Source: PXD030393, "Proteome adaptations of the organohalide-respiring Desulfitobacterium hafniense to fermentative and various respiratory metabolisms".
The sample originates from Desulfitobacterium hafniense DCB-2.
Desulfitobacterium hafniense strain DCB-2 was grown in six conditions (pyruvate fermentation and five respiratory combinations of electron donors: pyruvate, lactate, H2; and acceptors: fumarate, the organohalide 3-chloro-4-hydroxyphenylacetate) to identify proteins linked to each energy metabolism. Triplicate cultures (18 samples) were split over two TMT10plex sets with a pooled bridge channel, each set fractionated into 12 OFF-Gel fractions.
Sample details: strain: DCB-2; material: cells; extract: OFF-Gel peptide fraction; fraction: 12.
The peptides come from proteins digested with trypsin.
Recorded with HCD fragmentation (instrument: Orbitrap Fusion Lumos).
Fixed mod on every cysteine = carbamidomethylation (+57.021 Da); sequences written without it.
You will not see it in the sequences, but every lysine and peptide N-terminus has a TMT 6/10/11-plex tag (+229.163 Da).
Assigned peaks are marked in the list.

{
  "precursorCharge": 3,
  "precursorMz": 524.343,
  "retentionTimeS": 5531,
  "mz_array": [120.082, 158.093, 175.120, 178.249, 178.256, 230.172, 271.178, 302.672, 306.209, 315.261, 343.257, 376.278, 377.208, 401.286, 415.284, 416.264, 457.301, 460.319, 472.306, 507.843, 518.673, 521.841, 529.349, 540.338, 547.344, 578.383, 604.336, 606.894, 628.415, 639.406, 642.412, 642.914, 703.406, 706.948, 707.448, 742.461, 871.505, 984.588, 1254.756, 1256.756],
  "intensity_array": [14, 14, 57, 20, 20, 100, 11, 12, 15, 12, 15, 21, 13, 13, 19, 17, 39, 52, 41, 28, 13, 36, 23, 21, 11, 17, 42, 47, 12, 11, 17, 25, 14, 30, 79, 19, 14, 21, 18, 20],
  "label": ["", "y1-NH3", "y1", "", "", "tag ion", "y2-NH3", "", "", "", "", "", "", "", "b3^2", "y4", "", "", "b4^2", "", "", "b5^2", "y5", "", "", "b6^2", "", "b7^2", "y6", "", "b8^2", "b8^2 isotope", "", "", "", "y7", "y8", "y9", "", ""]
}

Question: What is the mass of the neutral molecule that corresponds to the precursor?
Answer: The calculation (m/z − 1.00728) × 3 returns 1570.007 Da.

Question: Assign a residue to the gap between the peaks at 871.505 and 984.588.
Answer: The step is 113.083; leucine or isoleucine (L/I) has residue mass 113.084 and matches it.

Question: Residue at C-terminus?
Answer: R (arginine).

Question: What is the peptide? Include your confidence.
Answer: KLENVLGALR (0.99)

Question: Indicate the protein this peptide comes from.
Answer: Chromosome segregation ATPase-like protein (Dhaf_0670, B8FVU9), residues 387 to 396.

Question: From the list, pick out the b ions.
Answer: b3, b4, b5, b6, b7 and b8.